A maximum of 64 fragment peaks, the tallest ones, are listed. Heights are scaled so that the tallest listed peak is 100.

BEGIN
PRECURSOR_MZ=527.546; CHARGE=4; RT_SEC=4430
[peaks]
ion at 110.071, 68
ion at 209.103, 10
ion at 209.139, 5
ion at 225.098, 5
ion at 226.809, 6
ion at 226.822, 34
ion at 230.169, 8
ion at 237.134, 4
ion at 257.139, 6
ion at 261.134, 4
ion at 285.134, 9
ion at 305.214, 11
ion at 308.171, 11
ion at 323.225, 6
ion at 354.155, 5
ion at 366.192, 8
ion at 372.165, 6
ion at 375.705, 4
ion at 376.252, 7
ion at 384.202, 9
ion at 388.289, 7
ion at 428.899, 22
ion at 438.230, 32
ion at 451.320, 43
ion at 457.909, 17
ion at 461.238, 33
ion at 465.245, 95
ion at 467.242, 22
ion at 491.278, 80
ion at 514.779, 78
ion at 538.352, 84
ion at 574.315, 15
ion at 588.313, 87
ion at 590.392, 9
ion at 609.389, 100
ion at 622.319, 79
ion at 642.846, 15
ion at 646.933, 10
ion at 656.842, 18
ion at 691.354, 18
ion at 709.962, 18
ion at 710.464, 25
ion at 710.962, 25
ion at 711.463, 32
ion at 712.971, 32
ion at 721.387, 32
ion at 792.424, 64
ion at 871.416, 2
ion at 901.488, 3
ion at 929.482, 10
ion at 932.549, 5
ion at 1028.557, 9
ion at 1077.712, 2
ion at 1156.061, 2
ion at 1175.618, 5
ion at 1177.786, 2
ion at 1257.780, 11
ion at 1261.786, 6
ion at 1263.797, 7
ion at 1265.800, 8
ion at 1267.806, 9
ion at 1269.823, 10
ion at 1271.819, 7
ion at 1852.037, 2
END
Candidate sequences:
1. [TMTpro]-ADMVAHVFHSVASK[TMTpro]	99%
PTMs: a TMTpro tag on the N-terminus and a TMTpro tag on K14 | Share of listed intensity explained: 72% | Cleavages seen: 13 of 13 | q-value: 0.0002
Identified fragments: 609.389 -> y3, 465.245 -> b6^2+, 588.313 -> b8^2+, 538.352 -> y2, 491.278 -> b2, 622.319 -> b3, 514.779 -> b7^2+, 110.071 -> H immonium, 792.424 -> b5, 451.320 -> y1, 721.387 -> b4, 438.230 -> b9^3+, 467.242 -> b10^3+, 691.354 -> b10-H2O^2+, 656.842 -> b9^2+, 305.214 -> tag ion, 308.171 -> internal VAH, 209.103 -> internal AH, 929.482 -> b6, 285.134 -> internal FH, 384.202 -> internal HVF, 1028.557 -> b7, 376.252 -> b1, 372.165 -> internal FHS, 257.139 -> internal FH-CO, 1175.618 -> b8, 354.155 -> internal FHS-H2O, 932.549 -> y6, 209.139 -> internal HV-CO, 225.098 -> internal HS, 237.134 -> internal HV, 901.488 -> a6

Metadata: Digestion: trypsin. The instrument in this experiment was Orbitrap Fusion Lumos.